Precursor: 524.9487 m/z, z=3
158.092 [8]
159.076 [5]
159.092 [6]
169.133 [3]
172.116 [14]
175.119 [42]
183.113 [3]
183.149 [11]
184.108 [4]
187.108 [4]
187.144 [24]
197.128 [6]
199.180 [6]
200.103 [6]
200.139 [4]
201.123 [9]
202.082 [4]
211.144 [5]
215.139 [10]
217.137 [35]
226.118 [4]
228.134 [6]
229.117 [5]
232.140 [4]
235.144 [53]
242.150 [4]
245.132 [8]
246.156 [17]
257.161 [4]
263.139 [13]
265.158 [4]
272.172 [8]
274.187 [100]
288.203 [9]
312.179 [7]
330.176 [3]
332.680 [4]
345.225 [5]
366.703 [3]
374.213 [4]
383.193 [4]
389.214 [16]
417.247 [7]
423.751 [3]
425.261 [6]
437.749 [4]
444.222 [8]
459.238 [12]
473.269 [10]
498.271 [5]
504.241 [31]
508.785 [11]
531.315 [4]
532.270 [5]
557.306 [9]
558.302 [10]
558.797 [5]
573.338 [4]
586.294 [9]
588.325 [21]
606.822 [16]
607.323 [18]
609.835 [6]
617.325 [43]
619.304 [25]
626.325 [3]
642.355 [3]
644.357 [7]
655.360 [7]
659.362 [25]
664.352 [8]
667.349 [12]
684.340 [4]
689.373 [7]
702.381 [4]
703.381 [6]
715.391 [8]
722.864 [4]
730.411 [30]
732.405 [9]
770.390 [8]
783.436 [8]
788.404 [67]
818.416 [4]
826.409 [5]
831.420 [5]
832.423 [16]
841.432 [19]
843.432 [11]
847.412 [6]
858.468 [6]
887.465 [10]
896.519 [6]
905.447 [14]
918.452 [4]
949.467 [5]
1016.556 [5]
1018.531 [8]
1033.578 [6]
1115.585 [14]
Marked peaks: [(175.119, "y1 +R"), (274.187, "y2 +V"), (389.214, "y3 +D"), (504.241, "y4 +D"), (617.325, "y5 +I"), (730.411, "y6 +L"), (858.468, "y7 +Q"), (202.082, "b2 +SN"), (330.176, "b3 +K"), (444.222, "b4 +N"), (557.306, "b5 +I"), (843.432, "b8 +SAQ"), (158.092, "y1-NH3"), (257.161, "y2-NH3"), (626.325, "b6-H2O"), (826.409, "b8-NH3")]
Best match: SNKNISAQLIDDVR
Probability correct: 0.99
Lower-ranked matches: none
PTMs: none; Molecular formula: C65H113N21O24; Theoretical neutral mass: 1571.8267 Da; Error: -1.6 ppm; Cleavages seen: 11 of 13; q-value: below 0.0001; Protein's organism: Ruegeria pomeroyi
Apparently also in the isolation window: YVEAGWLGR, 2+, precursor 525.77. Ions: y2 232.140, b2 263.139, y3 345.225, y5 588.325, y6 659.362, y7 788.404

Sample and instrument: Organisms in this study: Alteromonas macleodii and Ruegeria pomeroyi DSS-3. Experimental condition: strain: DSS-3; material: cells; medium: glucose + acetate. Protease: trypsin. Instrument | Orbitrap Fusion.